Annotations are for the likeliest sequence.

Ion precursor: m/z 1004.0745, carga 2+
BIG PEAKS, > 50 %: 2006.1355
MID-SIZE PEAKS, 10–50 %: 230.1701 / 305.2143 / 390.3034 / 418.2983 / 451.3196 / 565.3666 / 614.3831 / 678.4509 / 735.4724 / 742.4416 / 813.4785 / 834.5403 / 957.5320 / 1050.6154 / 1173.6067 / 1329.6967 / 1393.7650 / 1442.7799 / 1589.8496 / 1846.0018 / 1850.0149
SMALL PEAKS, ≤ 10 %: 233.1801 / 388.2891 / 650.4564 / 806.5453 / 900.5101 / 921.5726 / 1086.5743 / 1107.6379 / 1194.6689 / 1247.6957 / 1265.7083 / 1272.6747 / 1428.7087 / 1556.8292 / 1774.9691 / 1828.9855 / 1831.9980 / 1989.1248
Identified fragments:
- y1+, 451.32
- y2+, 614.38
- y3+, 742.44
- y4+, 813.48
- y5+, 900.51
- y6+, 957.53
- y7+, 1086.57
- y8+, 1173.61
- y9+, 1272.67
- y10+, 1329.70
- y11+, 1442.78
- y12+, 1589.85
- b1+, 418.30
- b2+, 565.37
- b3+, 678.45
- b4+, 735.47
- b5+, 834.54
- b6+, 921.57
- b7+, 1050.62
- b8+, 1107.64
- b9+, 1194.67
- b10+, 1265.71
- b11+, 1393.77
- b12+, 1556.83
- b10-H2O+, 1247.70
- a1+, 390.30
- a3+, 650.46
- a5+, 806.55
- cleaved tag, 305.21
Putative IDs:
* [TMTpro]-IFLGVSEGSAQYK[TMTpro] (prob. 99%)
Modifications: a TMTpro tag on the N-terminus and a TMTpro tag on K13
Theoretical neutral mass: 2006.1334 Da
Cleavages seen: 12 of 12
Source protein: Ryanodine receptor 2 (Ryr2, B0LPN4)
Residues: 652-664
Organism: Rattus norvegicus
Precursor neutral mass: 2006.134 Da

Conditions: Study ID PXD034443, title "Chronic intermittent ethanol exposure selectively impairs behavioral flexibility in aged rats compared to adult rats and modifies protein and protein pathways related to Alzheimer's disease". Taxonomy: Rattus norvegicus. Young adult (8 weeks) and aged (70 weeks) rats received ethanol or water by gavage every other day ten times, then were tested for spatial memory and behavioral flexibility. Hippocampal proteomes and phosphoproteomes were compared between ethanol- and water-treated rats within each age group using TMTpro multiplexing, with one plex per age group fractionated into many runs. Recorded for this sample: material: hippocampus; time: aged (70 weeks old at start); tmt mix: ethanol gavage and water gavage rats; fraction: 16. The digestion used trypsin. What were the spectra measured on? Q Exactive HF.